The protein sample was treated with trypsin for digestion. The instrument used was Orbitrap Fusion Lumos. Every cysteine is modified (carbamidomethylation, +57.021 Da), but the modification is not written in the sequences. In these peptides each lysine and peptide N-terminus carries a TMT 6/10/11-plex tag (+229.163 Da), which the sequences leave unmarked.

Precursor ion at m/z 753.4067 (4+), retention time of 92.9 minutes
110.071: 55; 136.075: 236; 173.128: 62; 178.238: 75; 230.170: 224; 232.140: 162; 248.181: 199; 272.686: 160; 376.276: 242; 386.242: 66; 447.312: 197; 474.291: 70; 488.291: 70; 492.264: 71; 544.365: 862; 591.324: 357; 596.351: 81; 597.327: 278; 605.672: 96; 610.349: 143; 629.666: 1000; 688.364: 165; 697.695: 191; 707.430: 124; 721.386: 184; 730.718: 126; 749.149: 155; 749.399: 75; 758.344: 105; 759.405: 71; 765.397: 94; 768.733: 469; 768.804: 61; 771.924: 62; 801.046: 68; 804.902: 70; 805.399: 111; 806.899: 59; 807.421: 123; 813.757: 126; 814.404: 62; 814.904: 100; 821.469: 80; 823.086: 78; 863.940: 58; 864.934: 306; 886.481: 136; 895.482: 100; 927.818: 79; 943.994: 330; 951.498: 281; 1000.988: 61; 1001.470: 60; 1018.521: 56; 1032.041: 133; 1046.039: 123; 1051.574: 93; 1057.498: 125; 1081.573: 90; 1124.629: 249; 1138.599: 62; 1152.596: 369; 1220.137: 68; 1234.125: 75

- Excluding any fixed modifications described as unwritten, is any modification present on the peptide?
  Yes; deamidation on N12.

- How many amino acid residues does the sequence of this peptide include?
  It contains 20 residues.

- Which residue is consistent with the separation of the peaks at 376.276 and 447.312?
  A gap of 71.036 fits alanine (A), residue mass 71.037.

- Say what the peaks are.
  376.276 is y1 +K, 447.312 is y2 +A, 544.365 is y3 +P, 272.686 is y3^2+, 707.430 is y4 +Y, 821.469 is y5 +N, 1124.629 is y8 +GFV, 1018.521 is y16^2+, 488.291 is b4^2+, 610.349 is b6^2+ +PF, 886.481 is b11^2+, 591.324 is b11^3+, 943.994 is b12^2+ +N(deam), 629.666 is b12^3+, 1046.039 is b14^2+ +GF, 697.695 is b14^3+, 730.718 is b15^3+ +V, 1152.596 is b16^2+ +N, 768.733 is b16^3+, 1234.125 is b17^2+ +Y, 823.086 is b17^3+, 771.924 is b9-NH3^2+, 749.149 is parent-NH3^4+, 136.075 is imm. Y, 230.170 is cleaved tag, 749.399 is parent-NH3^4+ isotope

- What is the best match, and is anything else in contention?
  EVKCPFPSRPDN(deam)GFVNYPAK
Reliability: very high, 98%

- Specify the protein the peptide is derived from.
  Beta-2-glycoprotein 1 (APOH, A0ABI7X0V5), residues 202 to 221.

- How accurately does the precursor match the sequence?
  The error is -0.5 ppm relative to the theoretical m/z of 753.4071.

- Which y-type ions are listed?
  y1, y2, y3, y4, y5, y8 and y16.

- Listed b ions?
  b4, b6, b11, b12, b14, b15, b16 and b17.